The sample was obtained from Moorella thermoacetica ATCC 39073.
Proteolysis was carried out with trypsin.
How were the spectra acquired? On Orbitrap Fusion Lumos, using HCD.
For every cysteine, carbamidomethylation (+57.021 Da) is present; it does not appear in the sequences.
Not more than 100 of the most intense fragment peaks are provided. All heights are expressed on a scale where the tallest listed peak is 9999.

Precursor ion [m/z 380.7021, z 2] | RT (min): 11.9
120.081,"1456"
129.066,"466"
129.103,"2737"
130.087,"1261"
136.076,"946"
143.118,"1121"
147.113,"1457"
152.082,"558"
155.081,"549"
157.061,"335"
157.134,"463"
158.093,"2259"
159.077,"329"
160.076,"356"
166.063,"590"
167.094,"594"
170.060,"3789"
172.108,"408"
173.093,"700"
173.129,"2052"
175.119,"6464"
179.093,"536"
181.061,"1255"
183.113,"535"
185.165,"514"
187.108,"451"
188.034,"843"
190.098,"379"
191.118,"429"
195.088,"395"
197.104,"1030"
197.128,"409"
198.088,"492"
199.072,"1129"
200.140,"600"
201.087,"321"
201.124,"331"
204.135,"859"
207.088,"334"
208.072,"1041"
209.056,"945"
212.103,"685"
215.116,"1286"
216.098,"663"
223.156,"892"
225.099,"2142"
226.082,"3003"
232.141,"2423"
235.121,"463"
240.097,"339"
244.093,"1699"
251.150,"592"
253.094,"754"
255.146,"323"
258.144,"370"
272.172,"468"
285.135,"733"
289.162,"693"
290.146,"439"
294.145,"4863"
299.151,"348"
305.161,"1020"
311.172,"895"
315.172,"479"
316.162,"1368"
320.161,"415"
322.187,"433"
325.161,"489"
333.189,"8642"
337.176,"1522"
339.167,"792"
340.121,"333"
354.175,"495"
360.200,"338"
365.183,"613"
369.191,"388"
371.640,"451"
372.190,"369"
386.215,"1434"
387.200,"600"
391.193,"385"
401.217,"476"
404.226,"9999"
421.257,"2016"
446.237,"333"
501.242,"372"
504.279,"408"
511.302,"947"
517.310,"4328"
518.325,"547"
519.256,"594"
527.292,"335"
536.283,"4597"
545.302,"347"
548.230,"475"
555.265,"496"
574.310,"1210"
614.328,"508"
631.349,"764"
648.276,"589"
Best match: ENLATGR
Certainty: firm
Alternative assignments: nothing close
Modifications: none
Error: +2.8 ppm
Cleavages seen: 6 of 6
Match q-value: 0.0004
Neutral mass: 759.390 Da
Order taken from the database: none
Annotation: 155.08 [int AT-H2O] | 158.09 [y1-NH3] | 159.08 [int TG] | 173.09 [int AT] | 175.12 [y1] | 215.12 [y2-NH3] | 216.10 [a2] | 226.08 [b2-H2O] | 232.14 [y2] | 244.09 [b2] | 316.16 [y3-NH3] | 333.19 [y3] | 339.17 [b3-H2O] | 372.19 [precursor-NH3^2] | 386.22 [y4-H2O] | 387.20 [y4-NH3] | 404.23 [y4] | 517.31 [y5] | 614.33 [y6-NH3] | 631.35 [y6]